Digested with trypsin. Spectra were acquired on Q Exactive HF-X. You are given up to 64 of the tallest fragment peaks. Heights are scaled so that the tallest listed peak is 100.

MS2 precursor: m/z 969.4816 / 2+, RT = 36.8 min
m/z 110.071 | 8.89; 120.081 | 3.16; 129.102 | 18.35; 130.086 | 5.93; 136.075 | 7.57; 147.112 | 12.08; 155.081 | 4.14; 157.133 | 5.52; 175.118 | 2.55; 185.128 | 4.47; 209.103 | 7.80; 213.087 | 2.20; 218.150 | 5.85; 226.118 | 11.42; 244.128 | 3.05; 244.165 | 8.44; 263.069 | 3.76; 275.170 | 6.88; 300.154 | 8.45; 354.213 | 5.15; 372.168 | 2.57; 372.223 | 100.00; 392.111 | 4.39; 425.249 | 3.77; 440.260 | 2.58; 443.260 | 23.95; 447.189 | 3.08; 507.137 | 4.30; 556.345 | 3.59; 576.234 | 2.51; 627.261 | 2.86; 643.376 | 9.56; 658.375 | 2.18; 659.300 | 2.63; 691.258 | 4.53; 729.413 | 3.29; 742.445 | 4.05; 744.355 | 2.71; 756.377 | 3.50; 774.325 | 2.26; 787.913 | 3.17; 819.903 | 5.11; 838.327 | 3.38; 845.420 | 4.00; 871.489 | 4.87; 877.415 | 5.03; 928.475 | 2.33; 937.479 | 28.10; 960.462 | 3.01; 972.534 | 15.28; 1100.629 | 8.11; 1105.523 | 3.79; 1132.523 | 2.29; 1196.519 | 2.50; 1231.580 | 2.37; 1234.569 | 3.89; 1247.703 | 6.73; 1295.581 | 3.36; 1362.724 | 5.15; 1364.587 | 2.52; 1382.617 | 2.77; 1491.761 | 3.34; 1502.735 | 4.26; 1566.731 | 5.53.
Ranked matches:
#1 ALDM[Oxidation]EDFKTEVSIAPGAK	0.99
PTMs: oxidation on M4
Elemental formula: C84H136N20O30S
Theoretical neutral mass: 1936.9452 Da
Precursor error: +1.8 ppm
Order taken from the database: A1-L2
Peaks accounted for:
m/z 110.071 | 8.89 [unknown]; 120.081 | 3.16 [imm. F]; 129.102 | 18.35 [y1-H2O]; 130.086 | 5.93 [y1-NH3]; 136.075 | 7.57 [unknown]; 147.112 | 12.08 [y1]; 155.081 | 4.14 [int PG]; 157.133 | 5.52 [a2]; 175.118 | 2.55 [unknown]; 185.128 | 4.47 [b2]; 209.103 | 7.80 [unknown]; 213.087 | 2.20 [unknown]; 218.150 | 5.85 [y2]; 226.118 | 11.42 [int APG]; 244.128 | 3.05 [unknown]; 244.165 | 8.44 [unknown]; 263.069 | 3.76 [int DM[Oxidation]]; 275.170 | 6.88 [y3]; 300.154 | 8.45 [b3]; 354.213 | 5.15 [y4-H2O]; 372.168 | 2.57 [unknown]; 372.223 | 100.00 [y4]; 392.111 | 4.39 [int DM[Oxidation]E]; 425.249 | 3.77 [unknown]; 440.260 | 2.58 [unknown]; 443.260 | 23.95 [y5]; 447.189 | 3.08 [b4]; 507.137 | 4.30 [int DM[Oxidation]ED]; 556.345 | 3.59 [y6]; 576.234 | 2.51 [b5]; 627.261 | 2.86 [b6-CH4SO]; 643.376 | 9.56 [y7]; 658.375 | 2.18 [unknown]; 659.300 | 2.63 [unknown]; 691.258 | 4.53 [b6]; 729.413 | 3.29 [unknown]; 742.445 | 4.05 [y8]; 744.355 | 2.71 [unknown]; 756.377 | 3.50 [unknown]; 774.325 | 2.26 [b7-CH4SO]; 787.913 | 3.17 [unknown]; 819.903 | 5.11 [y15²⁺]; 838.327 | 3.38 [b7]; 845.420 | 4.00 [y16-CH4SO²⁺]; 871.489 | 4.87 [y9]; 877.415 | 5.03 [y16²⁺]; 928.475 | 2.33 [unknown]; 937.479 | 28.10 [prec-CH4SO²⁺]; 960.462 | 3.01 [unknown]; 972.534 | 15.28 [y10]; 1100.629 | 8.11 [y11]; 1105.523 | 3.79 [unknown]; 1132.523 | 2.29 [unknown]; 1196.519 | 2.50 [b10]; 1231.580 | 2.37 [b11-CH4SO]; 1234.569 | 3.89 [unknown]; 1247.703 | 6.73 [y12]; 1295.581 | 3.36 [b11]; 1362.724 | 5.15 [y13]; 1364.587 | 2.52 [unknown]; 1382.617 | 2.77 [b12]; 1491.761 | 3.34 [y14]; 1502.735 | 4.26 [b14-CH4SO]; 1566.731 | 5.53 [b14].